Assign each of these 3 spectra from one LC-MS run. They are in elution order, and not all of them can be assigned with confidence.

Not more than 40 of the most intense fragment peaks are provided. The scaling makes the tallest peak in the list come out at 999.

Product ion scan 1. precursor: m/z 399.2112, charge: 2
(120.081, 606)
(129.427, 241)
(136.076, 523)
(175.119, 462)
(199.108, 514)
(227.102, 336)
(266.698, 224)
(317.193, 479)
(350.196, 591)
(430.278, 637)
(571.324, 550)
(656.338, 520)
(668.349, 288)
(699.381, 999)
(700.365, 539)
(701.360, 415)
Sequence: PEGPEIR
ID confidence: 60%
What each peak is:
(120.081, 606) ?
(129.427, 241) ?
(136.076, 523) ?
(175.119, 462) y(1)
(199.108, 514) a(2)
(227.102, 336) b(2)
(266.698, 224) ?
(317.193, 479) ?
(350.196, 591) ?
(430.278, 637) ?
(571.324, 550) y(5)
(656.338, 520) ?
(668.349, 288) ?
(699.381, 999) ?
(700.365, 539) y(6)
(701.360, 415) ?

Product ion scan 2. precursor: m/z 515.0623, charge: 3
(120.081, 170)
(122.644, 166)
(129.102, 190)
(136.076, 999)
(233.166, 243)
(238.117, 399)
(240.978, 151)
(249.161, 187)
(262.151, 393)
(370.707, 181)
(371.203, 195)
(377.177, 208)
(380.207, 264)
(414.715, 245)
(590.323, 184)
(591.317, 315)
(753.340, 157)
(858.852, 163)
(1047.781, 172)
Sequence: no reliable match

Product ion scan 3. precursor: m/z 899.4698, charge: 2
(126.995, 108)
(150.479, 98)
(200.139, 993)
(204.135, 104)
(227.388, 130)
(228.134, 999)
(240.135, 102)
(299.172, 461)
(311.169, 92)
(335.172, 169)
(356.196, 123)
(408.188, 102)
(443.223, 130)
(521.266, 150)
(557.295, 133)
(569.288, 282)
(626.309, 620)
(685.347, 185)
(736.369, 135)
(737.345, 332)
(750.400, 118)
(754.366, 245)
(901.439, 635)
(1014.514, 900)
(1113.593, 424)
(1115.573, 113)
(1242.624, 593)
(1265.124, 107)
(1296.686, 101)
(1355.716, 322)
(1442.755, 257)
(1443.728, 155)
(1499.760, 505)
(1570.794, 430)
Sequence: unidentified

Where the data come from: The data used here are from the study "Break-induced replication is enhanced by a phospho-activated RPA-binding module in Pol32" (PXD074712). Organisms in this study: Escherichia coli and Saccharomyces cerevisiae. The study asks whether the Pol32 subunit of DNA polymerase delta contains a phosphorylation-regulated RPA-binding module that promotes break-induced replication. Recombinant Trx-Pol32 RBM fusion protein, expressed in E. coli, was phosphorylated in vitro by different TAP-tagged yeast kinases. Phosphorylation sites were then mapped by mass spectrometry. Sample details: material: recombinant Trx-Pol32 RBM (aa 248-264) fusion protein expressed in E. coli; treatment: in vitro kinase reaction with TAP-tagged Rim11. The protein sample was treated with trypsin for digestion. Instrument: Orbitrap Exploris 480, HCD.